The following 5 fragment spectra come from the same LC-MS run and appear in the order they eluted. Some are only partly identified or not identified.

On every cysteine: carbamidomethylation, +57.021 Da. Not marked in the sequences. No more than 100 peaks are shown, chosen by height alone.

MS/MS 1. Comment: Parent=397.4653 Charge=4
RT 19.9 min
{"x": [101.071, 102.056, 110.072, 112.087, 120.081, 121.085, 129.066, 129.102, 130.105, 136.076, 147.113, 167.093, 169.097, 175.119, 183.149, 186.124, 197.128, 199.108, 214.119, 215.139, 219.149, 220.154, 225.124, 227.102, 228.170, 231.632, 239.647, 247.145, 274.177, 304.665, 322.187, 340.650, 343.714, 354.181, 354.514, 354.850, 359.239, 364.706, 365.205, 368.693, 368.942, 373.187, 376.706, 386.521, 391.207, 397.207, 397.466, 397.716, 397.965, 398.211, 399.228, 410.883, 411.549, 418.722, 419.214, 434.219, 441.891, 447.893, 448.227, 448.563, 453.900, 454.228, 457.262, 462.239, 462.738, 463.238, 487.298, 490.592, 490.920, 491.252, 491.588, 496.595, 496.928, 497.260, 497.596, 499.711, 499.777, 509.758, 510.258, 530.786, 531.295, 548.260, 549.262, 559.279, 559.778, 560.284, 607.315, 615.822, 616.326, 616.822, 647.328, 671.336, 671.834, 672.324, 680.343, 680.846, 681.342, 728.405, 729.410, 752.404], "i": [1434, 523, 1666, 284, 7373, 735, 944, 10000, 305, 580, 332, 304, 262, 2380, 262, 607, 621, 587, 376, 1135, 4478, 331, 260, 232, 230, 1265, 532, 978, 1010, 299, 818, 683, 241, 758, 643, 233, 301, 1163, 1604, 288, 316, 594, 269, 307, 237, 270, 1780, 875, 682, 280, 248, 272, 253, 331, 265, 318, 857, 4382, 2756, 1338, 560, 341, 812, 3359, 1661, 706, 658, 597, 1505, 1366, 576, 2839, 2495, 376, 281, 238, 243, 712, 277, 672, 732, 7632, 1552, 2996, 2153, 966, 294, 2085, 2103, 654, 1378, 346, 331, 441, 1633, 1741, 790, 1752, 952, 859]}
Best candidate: VKELGHSTQQ[Deamidated]FRR
Probability correct: 55%
Other contenders: VKELGHSTQ[Deamidated]QFRR (confidence 40%)
Positional isomers that this scan does not fully resolve.
Annotation (top candidate):
- imm. Q, 101.071
- imm. E, 102.056
- imm. H, 110.072
- imm. R-NH3, 112.087
- imm. F, 120.081
- imm. F isotope, 121.085
- y1, 175.119
- b2, 228.170
- y3++, 239.647
- y8+++, 354.181
- y8+++ isotope, 354.514
- y8+++ 2nd isotope, 354.850
- y9+++, 373.187
- precursor++++, 397.466
- precursor++++ isotope, 397.716
- precursor++++ 2nd isotope, 397.965
- y10+++, 410.883
- y6++, 418.722
- y11+++, 453.900
- y7++, 462.239
- y7++ isotope, 462.738
- y7++ 2nd isotope, 463.238
- y12+++, 496.595
- y12+++ isotope, 496.928
- y12+++ 2nd isotope, 497.260
- y12+++ 3rd isotope, 497.596
- y9++, 559.279
- y9++ isotope, 559.778
- y9++ 2nd isotope, 560.284
- y10++, 615.822
- y10++ isotope, 616.326
- y10++ 2nd isotope, 616.822
- y11-H2O++, 671.336
- y11-H2O++ isotope, 671.834
- y11++, 680.343
- y11++ isotope, 680.846
- y11++ 2nd isotope, 681.342

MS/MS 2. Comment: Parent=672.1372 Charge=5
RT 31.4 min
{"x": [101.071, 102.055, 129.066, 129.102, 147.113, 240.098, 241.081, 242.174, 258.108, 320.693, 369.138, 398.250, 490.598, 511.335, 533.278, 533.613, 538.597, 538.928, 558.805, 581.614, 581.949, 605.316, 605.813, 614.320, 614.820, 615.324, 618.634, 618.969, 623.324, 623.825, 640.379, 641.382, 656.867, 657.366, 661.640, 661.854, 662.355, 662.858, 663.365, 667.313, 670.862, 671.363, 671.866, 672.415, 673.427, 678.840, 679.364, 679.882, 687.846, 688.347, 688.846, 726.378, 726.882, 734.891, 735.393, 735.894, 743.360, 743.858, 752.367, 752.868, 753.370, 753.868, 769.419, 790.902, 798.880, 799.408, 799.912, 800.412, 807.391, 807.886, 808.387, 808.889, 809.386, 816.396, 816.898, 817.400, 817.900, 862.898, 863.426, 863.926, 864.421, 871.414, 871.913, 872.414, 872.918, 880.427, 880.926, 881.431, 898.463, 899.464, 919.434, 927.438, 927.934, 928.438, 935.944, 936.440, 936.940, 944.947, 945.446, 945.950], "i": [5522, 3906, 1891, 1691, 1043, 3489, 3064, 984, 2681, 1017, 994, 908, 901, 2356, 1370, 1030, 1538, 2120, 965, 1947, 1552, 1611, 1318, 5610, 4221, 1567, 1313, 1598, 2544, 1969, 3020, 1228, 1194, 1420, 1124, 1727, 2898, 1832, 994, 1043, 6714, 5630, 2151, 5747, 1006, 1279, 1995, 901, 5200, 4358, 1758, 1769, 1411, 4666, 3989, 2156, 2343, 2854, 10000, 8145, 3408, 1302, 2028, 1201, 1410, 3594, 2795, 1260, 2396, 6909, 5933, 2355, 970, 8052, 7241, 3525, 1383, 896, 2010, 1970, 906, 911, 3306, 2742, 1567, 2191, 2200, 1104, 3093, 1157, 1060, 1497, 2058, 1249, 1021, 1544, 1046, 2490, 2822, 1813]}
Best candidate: IRQLEEEKNSLQEQQEEEEEARKNLEK
Probability correct: 99%
Precursor error: +0.1 ppm
Annotation:
- imm. Q, 101.071
- imm. E, 102.055
- y1-H2O, 129.102
- y1, 147.113
- QE-H2O internal, 240.098
- QE internal, 258.108
- b5++, 320.693
- b3, 398.250
- b4, 511.335
- b13+++, 533.278
- b13+++ isotope, 533.613
- y9++, 558.805
- b10-H2O++, 605.316
- b10-H2O++ isotope, 605.813
- b10++, 614.320
- b10++ isotope, 614.820
- b10++ 2nd isotope, 615.324
- y10++, 623.324
- y10++ isotope, 623.825
- b5, 640.379
- b5 isotope, 641.382
- b11-H2O++, 661.854
- b11-NH3++, 662.355
- b11-NH3++ isotope, 662.858
- b11-NH3++ 2nd isotope, 663.365
- y11-H2O++, 678.840
- y11++, 687.846
- y11++ isotope, 688.347
- y11++ 2nd isotope, 688.846
- b12-NH3++, 726.378
- b12-NH3++ isotope, 726.882
- b12++, 734.891
- b12++ isotope, 735.393
- b12++ 2nd isotope, 735.894
- y12-H2O++, 743.360
- y12-NH3++, 743.858
- y12++, 752.367
- y12++ isotope, 752.868
- y12++ 2nd isotope, 753.370
- y12++ 3rd isotope, 753.868
- b6, 769.419
- b13-NH3++, 790.902
- b13++, 799.408
- b13++ isotope, 799.912
- b13++ 2nd isotope, 800.412
- y13-H2O++, 807.391
- y13-NH3++, 807.886
- y13-NH3++ isotope, 808.387
- y13-NH3++ 2nd isotope, 808.889
- y13-NH3++ 3rd isotope, 809.386
- y13++, 816.396
- y13++ isotope, 816.898
- y13++ 2nd isotope, 817.400
- y13++ 3rd isotope, 817.900
- y14-H2O++, 871.414
- y14-NH3++, 871.913
- y14-NH3++ isotope, 872.414
- y14-NH3++ 2nd isotope, 872.918
- y14++, 880.427
- y14++ isotope, 880.926
- y14++ 2nd isotope, 881.431
- b7, 898.463
- b7 isotope, 899.464
- y15-H2O++, 935.944
- y15-NH3++, 936.440
- y15-NH3++ isotope, 936.940
- y15++, 944.947
- y15++ isotope, 945.446
- y15++ 2nd isotope, 945.950

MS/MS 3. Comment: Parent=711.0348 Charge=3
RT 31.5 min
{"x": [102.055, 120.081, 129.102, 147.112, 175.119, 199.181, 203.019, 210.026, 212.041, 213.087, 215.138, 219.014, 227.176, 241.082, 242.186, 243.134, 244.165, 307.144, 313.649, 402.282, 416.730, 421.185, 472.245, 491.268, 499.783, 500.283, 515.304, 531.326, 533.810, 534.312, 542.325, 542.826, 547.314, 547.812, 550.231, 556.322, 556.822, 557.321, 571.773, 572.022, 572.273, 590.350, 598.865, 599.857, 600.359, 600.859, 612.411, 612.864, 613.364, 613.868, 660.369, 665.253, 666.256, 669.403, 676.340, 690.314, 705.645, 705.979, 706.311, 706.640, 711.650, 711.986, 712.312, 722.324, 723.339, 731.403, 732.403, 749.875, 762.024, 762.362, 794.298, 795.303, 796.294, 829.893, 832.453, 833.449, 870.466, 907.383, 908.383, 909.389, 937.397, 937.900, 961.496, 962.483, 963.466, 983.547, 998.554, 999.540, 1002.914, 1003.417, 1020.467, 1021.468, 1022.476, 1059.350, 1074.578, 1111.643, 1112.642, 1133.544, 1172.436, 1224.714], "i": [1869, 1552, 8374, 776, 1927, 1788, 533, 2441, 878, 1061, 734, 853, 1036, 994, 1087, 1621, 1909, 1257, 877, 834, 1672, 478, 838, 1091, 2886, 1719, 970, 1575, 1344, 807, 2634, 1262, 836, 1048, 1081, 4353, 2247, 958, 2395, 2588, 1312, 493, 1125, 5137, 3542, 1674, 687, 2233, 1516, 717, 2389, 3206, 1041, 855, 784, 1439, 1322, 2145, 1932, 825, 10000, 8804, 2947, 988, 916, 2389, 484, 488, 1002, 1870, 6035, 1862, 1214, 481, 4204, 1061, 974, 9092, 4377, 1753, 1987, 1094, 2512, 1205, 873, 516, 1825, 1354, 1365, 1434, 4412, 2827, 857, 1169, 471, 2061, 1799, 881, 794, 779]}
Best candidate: LKKLEEEQIILEDQ[Deamidated]NCK
Probability correct: 95%
Precursor error: -2.5 ppm
Annotation:
- imm. E, 102.055
- y1-H2O, 129.102
- y1, 147.112
- b2, 242.186
- y2, 307.144
- y3, 421.185
- b8-NH3++, 491.268
- b8++, 499.783
- b8++ isotope, 500.283
- b9-H2O++, 547.314
- b9-NH3++, 547.812
- y4, 550.231
- b9++, 556.322
- b9++ isotope, 556.822
- b9++ 2nd isotope, 557.321
- b5, 612.411
- b10++, 612.864
- b10++ isotope, 613.364
- b10++ 2nd isotope, 613.868
- y5, 665.253
- y5 isotope, 666.256
- b11++, 669.403
- y6, 794.298
- y6 isotope, 795.303
- y7, 907.383
- y7 isotope, 908.383
- y7 2nd isotope, 909.389
- b8, 998.554
- y8, 1020.467
- y8 isotope, 1021.468
- y8 2nd isotope, 1022.476
- b9, 1111.643
- b9 isotope, 1112.642
- y9, 1133.544
- b10, 1224.714

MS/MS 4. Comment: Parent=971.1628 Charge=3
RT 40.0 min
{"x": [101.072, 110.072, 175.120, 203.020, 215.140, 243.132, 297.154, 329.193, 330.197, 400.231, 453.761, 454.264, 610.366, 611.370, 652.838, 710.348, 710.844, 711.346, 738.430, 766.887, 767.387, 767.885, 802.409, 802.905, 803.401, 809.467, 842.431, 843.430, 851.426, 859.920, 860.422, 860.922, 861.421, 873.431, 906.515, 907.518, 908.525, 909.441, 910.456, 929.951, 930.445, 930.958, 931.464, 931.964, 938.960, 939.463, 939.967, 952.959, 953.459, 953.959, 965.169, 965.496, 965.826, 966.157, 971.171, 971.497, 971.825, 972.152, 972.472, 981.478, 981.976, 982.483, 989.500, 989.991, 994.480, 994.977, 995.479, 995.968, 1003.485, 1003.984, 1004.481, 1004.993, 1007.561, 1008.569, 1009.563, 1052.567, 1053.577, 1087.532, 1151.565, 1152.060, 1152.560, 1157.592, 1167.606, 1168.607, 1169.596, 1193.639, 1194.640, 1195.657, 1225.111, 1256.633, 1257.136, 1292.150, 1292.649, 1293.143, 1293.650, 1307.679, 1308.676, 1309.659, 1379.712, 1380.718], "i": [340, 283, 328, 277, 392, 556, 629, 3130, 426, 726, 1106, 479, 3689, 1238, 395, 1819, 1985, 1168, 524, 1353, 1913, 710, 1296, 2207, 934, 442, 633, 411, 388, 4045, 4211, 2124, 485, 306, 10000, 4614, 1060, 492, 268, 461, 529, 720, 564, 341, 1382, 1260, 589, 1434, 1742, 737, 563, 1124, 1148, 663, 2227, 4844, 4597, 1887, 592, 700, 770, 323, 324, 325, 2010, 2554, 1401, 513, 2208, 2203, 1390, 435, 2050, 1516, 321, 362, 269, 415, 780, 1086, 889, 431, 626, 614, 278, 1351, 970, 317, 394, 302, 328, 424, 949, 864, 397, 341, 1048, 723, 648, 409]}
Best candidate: LEQEVSRPIDHDLAN[Deamidated]WTPAQPLAPGR
Probability correct: 99%
Precursor error: +1.4 ppm
Annotation:
- imm. Q, 101.072
- imm. H, 110.072
- y1, 175.120
- a2, 215.140
- b2, 243.132
- PAQ internal, 297.154
- y3, 329.193
- y3 isotope, 330.197
- y4, 400.231
- y9++, 453.761
- y9++ isotope, 454.264
- y6, 610.366
- y6 isotope, 611.370
- b11++, 652.838
- b12++, 710.348
- b12++ isotope, 710.844
- b12++ 2nd isotope, 711.346
- y7, 738.430
- b13++, 766.887
- b13++ isotope, 767.387
- b13++ 2nd isotope, 767.885
- b14++, 802.409
- b14++ isotope, 802.905
- b14++ 2nd isotope, 803.401
- y8, 809.467
- b7, 842.431
- b7 isotope, 843.430
- b15++, 859.920
- b15++ isotope, 860.422
- b15++ 2nd isotope, 860.922
- b15++ 3rd isotope, 861.421
- y9, 906.515
- y9 isotope, 907.518
- y9 2nd isotope, 908.525
- b16++, 952.959
- b16++ isotope, 953.459
- b16++ 2nd isotope, 953.959
- precursor-H2O+++, 965.169
- precursor-NH3+++, 965.496
- precursor-NH3+++ isotope, 965.826
- precursor-NH3+++ 2nd isotope, 966.157
- b17-H2O++, 994.480
- b17-H2O++ isotope, 994.977
- b17-H2O++ 2nd isotope, 995.479
- b17++, 1003.485
- b17++ isotope, 1003.984
- b17++ 2nd isotope, 1004.481
- y10, 1007.561
- y10 isotope, 1008.569
- b9, 1052.567
- b9 isotope, 1053.577
- b19++, 1087.532
- b20++, 1151.565
- b20++ isotope, 1152.060
- b20++ 2nd isotope, 1152.560
- b10, 1167.606
- b10 isotope, 1168.607
- y11, 1193.639
- y11 isotope, 1194.640
- b22++, 1256.633
- b22++ isotope, 1257.136
- b23++, 1292.150
- b23++ isotope, 1292.649
- b23++ 2nd isotope, 1293.143
- b23++ 3rd isotope, 1293.650
- y12, 1308.676
- y13, 1379.712
- y13 isotope, 1380.718

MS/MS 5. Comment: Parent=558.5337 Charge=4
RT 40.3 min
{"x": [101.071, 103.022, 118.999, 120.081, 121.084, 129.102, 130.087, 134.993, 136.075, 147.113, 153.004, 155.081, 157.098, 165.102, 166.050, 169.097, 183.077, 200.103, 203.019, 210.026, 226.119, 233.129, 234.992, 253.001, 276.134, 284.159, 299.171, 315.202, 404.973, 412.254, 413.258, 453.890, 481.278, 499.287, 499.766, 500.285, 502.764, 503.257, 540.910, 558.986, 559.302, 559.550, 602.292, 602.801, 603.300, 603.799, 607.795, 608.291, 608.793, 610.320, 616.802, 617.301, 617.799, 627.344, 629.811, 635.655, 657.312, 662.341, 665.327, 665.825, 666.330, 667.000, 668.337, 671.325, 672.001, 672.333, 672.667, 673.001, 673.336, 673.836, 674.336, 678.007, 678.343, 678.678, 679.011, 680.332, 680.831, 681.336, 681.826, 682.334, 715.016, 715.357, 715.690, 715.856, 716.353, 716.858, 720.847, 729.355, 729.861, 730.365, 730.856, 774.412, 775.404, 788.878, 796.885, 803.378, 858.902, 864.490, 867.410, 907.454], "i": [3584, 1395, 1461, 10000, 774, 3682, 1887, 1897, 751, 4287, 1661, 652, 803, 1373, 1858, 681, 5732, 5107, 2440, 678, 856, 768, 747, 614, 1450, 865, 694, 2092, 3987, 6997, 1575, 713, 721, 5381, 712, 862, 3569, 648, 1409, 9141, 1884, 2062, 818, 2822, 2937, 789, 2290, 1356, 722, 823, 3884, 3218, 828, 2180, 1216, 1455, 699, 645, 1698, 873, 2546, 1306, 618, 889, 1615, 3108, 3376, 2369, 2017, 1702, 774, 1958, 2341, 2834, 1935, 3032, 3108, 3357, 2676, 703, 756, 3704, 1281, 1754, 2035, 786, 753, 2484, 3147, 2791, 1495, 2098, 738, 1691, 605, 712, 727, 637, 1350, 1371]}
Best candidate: KAMLDELAMETLQ[Deamidated]EKSQHK
Probability correct: 20%
Other contenders: KAMLDELAMETLQEKSQ[Deamidated]HK (confidence 20%)
Positional isomers that this scan does not fully resolve.
Annotation (top candidate):
- imm. Q, 101.071
- y1-H2O, 129.102
- y1-NH3, 130.087
- y1, 147.113
- y11+++, 453.890
- y8++, 499.766
- b12-NH3++, 665.327
- b12-NH3++ isotope, 665.825
- y11-H2O++, 671.325
- y11++, 680.332
- y11++ isotope, 680.831
- y11++ 2nd isotope, 681.336
- b13-H2O++, 729.355
- b13-H2O++ isotope, 729.861
- b13-H2O++ 2nd isotope, 730.365

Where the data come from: Sample source (organism): Homo sapiens. Sample conditions: strain: HUVEC; material: endothelial cell lysate immunoprecipitate; genotype: p130Cas 15F mutant overexpression; treatment: VEGF; time: 10 min; extract: p130Cas IP; method: nanoLC-MS/MS Q Exactive, label-free DDA. Protein digestion was performed with trypsin. Fragmentation used: HCD.